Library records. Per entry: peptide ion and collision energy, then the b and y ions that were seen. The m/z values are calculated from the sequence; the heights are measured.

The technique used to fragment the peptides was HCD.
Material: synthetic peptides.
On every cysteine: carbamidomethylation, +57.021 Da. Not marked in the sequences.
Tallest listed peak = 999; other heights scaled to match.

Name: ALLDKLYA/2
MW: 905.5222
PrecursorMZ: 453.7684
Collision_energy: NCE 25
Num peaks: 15
185.13 999 b(2)
253.12 130 y(2)
298.21 70 b(3)
361.71 190 y(6)^2+
366.20 20 y(3)
409.24 10 b(7)^2+
413.24 20 b(4)
418.25 130 y(7)^2+
494.30 80 y(4)
541.33 40 b(5)
609.32 370 y(5)
654.42 140 b(6)
722.41 969 y(6)
817.48 70 b(7)
835.49 30 y(7)

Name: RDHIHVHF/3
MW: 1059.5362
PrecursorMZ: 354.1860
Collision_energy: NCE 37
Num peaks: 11
166.09 360 y(1)
205.10 80 b(3)^2+
270.14 70 y(4)^2+
272.14 999 b(2)
303.15 629 y(2)
330.17 170 b(5)^2+
402.21 40 y(3)
409.19 849 b(3)
522.28 679 b(4)
659.34 290 b(5)
758.41 60 b(6)

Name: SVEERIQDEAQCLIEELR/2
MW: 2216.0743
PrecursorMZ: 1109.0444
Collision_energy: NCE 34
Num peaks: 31
175.12 470 y(1)
187.11 100 b(2)
288.20 529 y(2)
316.15 70 b(3)
417.25 230 y(3)
546.29 110 y(4)
601.29 180 b(5)
643.30 60 b(11)^2+
659.37 50 y(5)
714.38 50 b(6)
723.32 80 b(12)^2+
772.46 80 y(6)
842.44 90 b(7)
886.95 270 y(14)^2+
932.49 120 y(7)
951.47 779 y(15)^2+
957.46 999 b(8)
1015.99 40 y(16)^2+
1060.55 90 y(8)
1086.51 180 b(9)
1131.58 240 y(9)
1157.54 90 b(10)
1260.63 839 y(10)
1285.60 120 b(11)
1375.65 190 y(11)
1445.63 80 b(12)
1503.71 150 y(12)
1616.79 110 y(13)
1671.80 50 b(14)
1800.84 80 b(15)
1929.89 110 b(16)

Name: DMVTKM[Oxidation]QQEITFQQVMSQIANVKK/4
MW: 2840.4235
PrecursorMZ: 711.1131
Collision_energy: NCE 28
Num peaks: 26
147.11 200 y(1)
247.07 999 b(2)
275.21 80 y(2)
346.14 280 b(3)
444.27 40 y(8)^2+
447.19 40 b(4)
488.32 40 y(4)
489.72 80 b(8)^2+
554.24 120 b(9)^2+
559.36 200 y(5)
623.35 360 y(11)^2+
661.31 120 b(11)^2+
672.44 80 y(6)
687.38 200 y(12)^2+
707.38 280 y(18)^3+
760.92 320 y(13)^2+
799.09 200 y(20)^3+
800.50 80 y(7)
811.44 919 y(14)^2+
832.77 919 y(21)^3+
865.79 879 y(22)^3+
867.98 360 y(15)^2+
887.53 240 y(8)
932.50 360 y(16)^2+
1018.57 480 y(9)
1117.64 120 y(10)

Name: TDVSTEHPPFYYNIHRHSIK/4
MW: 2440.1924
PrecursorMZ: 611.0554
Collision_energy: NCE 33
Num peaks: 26
147.11 90 y(1)
217.08 360 b(2)
260.20 30 y(2)
316.15 20 b(3)
347.23 20 y(3)
389.23 20 y(6)^2+
484.29 30 y(4)
557.96 90 y(13)^3+
603.65 60 y(14)^3+
640.39 50 y(5)
665.85 30 y(10)^2+
680.35 40 y(16)^3+
709.36 150 y(17)^3+
739.39 40 y(11)^2+
742.38 110 y(18)^3+
777.45 100 y(6)
780.72 50 y(19)^3+
787.91 230 y(12)^2+
836.44 999 y(13)^2+
890.53 30 y(7)
904.97 80 y(14)^2+
969.49 20 y(15)^2+
1004.57 40 y(8)
1020.02 10 y(16)^2+
1063.53 30 y(17)^2+
1167.64 20 y(9)

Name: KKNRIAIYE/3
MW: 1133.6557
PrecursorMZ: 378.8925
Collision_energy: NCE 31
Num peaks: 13
129.10 260 b(2)^2+
148.06 779 y(1)
257.20 20 b(2)
264.17 20 b(4)^2+
311.12 120 y(2)
320.72 50 b(5)^2+
356.23 539 b(6)^2+
412.78 999 b(7)^2+
494.31 200 b(8)^2+
527.34 40 b(4)
640.43 20 b(5)
711.46 180 b(6)
824.55 150 b(7)

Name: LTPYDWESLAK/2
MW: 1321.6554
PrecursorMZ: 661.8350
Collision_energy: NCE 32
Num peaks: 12
147.11 70 y(1)
215.14 180 b(2)
218.15 70 y(2)
331.23 20 y(3)
418.27 110 y(4)
547.31 70 y(5)
554.77 999 y(9)^2+
605.29 40 y(10)^2+
733.39 170 y(6)
848.41 450 y(7)
1011.48 330 y(8)
1108.53 350 y(9)

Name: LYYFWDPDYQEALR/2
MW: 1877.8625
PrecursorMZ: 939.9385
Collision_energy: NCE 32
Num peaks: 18
175.12 50 y(1)
277.15 559 b(2)
288.20 20 y(2)
359.24 50 y(3)
440.22 220 b(3)
488.28 30 y(4)
496.25 60 y(8)^2+
587.29 20 b(4)
616.34 30 y(5)
773.37 20 b(5)
779.40 220 y(6)
888.39 10 b(6)
894.43 30 y(7)
991.48 999 y(8)
1106.51 260 y(9)
1292.59 220 y(10)
1439.66 120 y(11)
1602.72 50 y(12)

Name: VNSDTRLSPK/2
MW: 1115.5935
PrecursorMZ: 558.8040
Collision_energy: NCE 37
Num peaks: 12
147.11 220 y(1)
214.12 420 b(2)
244.17 849 y(2)
331.20 150 y(3)
351.22 160 y(6)^2+
452.25 250 y(8)^2+
509.27 849 y(9)^2+
701.43 789 y(6)
816.46 270 y(7)
873.44 679 b(8)
903.49 999 y(8)
1017.53 739 y(9)